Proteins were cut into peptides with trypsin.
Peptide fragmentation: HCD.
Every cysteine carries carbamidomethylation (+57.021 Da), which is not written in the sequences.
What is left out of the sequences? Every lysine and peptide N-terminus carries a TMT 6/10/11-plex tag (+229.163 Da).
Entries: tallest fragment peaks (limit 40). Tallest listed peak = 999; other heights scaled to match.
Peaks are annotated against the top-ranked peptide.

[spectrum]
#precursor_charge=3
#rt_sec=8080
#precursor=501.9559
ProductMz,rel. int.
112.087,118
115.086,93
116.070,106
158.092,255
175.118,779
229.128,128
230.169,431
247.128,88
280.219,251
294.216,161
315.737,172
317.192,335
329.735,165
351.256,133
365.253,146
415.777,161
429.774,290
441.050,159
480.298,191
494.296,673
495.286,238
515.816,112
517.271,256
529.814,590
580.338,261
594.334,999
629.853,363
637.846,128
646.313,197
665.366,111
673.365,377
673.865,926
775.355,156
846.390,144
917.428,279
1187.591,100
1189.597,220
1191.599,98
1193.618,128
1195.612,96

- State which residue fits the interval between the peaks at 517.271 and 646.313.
  The gap amounts to 129.042; the matching residue is glutamate (E) at residue mass 129.043.

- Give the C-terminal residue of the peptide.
  The residue is arginine (R).

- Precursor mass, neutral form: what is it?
  In daltons, 1502.846, from (m/z − 1.00728) × 3.

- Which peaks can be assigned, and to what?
  y1 (175.118) | y3 (317.192) | y5 (517.271) | y6 (646.313) | y7 (775.355) | y8 (846.390) | y9 (917.428) | b1(2+) (294.216) | b2(2+) (329.735) | b3(2+) (365.253) | b4(2+) (429.774) | b5(2+) (494.296) | b6(2+) (529.814) | b7(2+) (594.334) | b8(2+) (629.853) | b9(2+) (665.366) | y1-17 (158.092) | y2-17 (229.128) | imm. R-17 (112.087) | intact tag (230.169)

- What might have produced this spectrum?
  KAAEEAEAAR (prob. 99%)

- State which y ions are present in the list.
  y1, y3, y5, y6, y7, y8 and y9.

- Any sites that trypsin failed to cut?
  Uncut after K1; total 1.

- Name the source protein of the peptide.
  Central apparatus associated protein C1a-32 (CHLRE_09g389282v5, Q45QX5), residues 192 to 201.